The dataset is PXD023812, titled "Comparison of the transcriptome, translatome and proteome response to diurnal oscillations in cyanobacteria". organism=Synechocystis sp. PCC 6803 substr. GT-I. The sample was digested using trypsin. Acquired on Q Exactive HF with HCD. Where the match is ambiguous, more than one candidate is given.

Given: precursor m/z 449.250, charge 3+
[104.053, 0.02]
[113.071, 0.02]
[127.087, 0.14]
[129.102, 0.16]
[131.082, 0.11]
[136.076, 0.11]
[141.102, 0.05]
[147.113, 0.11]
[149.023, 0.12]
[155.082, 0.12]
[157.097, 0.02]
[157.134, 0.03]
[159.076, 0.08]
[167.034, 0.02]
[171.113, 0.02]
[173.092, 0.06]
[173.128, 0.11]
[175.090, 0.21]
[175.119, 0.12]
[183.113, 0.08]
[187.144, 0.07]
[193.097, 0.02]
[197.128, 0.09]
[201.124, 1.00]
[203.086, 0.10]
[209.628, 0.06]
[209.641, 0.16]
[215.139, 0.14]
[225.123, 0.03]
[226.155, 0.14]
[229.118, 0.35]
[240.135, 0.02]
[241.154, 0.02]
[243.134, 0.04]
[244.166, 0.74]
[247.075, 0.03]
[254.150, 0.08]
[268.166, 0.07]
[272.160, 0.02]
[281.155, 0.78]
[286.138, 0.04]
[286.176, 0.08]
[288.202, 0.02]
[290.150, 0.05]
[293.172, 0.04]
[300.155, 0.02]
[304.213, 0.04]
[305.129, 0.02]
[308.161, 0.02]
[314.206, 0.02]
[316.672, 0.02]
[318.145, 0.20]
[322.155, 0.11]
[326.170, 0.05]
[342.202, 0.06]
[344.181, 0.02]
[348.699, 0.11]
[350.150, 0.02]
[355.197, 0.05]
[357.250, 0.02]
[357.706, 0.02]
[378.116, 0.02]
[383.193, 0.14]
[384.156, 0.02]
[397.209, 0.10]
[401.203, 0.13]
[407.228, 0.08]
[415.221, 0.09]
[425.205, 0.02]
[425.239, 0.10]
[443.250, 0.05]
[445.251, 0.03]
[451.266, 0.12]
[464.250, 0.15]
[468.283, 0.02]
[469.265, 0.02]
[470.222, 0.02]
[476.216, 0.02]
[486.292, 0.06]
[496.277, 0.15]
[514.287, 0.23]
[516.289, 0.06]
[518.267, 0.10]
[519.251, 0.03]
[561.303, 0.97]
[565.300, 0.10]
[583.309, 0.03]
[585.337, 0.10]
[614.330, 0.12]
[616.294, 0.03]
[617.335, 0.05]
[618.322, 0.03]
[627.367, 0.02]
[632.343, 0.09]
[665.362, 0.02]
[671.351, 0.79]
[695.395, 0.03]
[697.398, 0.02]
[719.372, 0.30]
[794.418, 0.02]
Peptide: VEITAISAPGYPK (99%)
Mods: none
Share of listed intensity explained: 65%
Source protein: Phycobilisome 32.1 kDa linker polypeptide, phycocyanin-associated, rod 1 (cpcC1, P73203)
Location: 241-253
Order not shown by the fragments: V1-E2
Assigned peaks: 201.124 = a2+; 561.303 = y5+; 281.155 = y5++; 244.166 = y2+; 229.118 = b2+; 719.372 = y7+; 514.287 = b5+; 318.145 = int PGY; 129.102 = y1-H2O+; 464.250 = y4+; 496.277 = b5-H2O+; 127.087 = int PG-CO; 215.139 = int IT; 226.155 = y2-H2O+; 155.082 = int PG; 136.076 = imm(Y); 147.113 = y1+; 131.082 = int SA-CO; 425.239 = b4-H2O+; 197.128 = int IT-H2O; 632.343 = y6+; 415.221 = int EITA; 254.150 = int AIS-H2O; 286.176 = int ITA; 159.076 = int SA; 407.228 = y3+; 187.144 = int IT-CO; 268.166 = int ITA-H2O; 486.292 = a5+; 342.202 = b3+; 173.092 = int TA; 443.250 = b4+; 326.170 = int EIT-H2O; 243.134 = int EI; 225.123 = int EI-H2O; 627.367 = b6+; 272.160 = int AIS; 308.161 = y6-NH3++; 316.672 = y6++; 344.181 = int EIT; 314.206 = a3+